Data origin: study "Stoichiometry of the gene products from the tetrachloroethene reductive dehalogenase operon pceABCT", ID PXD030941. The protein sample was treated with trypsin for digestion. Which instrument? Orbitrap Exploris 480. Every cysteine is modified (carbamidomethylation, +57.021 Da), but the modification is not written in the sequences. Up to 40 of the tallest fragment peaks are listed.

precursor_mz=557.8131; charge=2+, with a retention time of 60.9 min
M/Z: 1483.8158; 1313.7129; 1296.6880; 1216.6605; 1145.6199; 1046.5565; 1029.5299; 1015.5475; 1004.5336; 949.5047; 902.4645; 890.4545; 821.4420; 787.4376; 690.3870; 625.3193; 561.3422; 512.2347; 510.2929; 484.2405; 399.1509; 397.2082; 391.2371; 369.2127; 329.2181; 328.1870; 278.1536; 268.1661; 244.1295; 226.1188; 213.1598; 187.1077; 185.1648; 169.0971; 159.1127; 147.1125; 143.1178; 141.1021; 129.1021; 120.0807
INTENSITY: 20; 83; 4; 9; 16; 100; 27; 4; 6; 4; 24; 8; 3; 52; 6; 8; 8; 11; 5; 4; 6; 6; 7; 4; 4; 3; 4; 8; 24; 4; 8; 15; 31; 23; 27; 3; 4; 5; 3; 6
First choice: VIDPEGIIMK (firm)
Modified residues: none
Precursor mass error: +1.1 ppm
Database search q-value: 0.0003
Neutral mass: 1113.612 Da
Matched peaks:
* 787.4376 = y7
* 185.1648 = a2
* 902.4645 = y8
* 561.3422 = y5
* 213.1598 = b2
* 391.2371 = y3
* 397.2082 = internal PEGI
* 690.3870 = y6
* 399.1509 = internal DPEG
* 510.2929 = internal PEGII
* 1015.5475 = y9
* 278.1536 = y2
* 328.1870 = b3
* 147.1125 = y1
* 129.1021 = y1-H2O